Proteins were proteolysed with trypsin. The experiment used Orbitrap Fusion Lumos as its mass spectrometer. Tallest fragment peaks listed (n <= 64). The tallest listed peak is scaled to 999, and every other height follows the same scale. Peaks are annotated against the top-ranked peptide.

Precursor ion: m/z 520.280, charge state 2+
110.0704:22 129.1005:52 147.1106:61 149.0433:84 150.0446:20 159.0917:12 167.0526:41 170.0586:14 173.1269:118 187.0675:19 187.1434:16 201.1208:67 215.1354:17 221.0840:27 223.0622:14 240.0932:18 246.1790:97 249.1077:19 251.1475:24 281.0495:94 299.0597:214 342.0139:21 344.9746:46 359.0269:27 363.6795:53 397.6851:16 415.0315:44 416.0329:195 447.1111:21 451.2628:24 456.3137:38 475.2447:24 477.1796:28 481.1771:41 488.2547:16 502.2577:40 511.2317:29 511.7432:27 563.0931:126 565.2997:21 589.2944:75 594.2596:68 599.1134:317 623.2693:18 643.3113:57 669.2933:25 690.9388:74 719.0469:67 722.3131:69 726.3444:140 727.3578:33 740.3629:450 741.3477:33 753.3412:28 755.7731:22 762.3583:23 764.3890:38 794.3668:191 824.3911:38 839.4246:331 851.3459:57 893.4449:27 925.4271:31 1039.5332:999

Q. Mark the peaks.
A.
y1 +K: 147.1106
y2 +V: 246.1790
y4 +ND: 475.2447
y5 +N: 589.2944
y6 +H: 726.3444
y6++: 363.6795
y7 +L: 839.4246
b2 +SI: 201.1208
b4 +LH: 451.2628
b5 +N: 565.2997
b7 +ND: 794.3668
b7++: 397.6851
b8 +V: 893.4449
y1-H2O: 129.1005
a2: 173.1269
precursor: 1039.5332
imm H: 110.0704

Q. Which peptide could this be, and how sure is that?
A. SILHNNDVK (prob. 99%)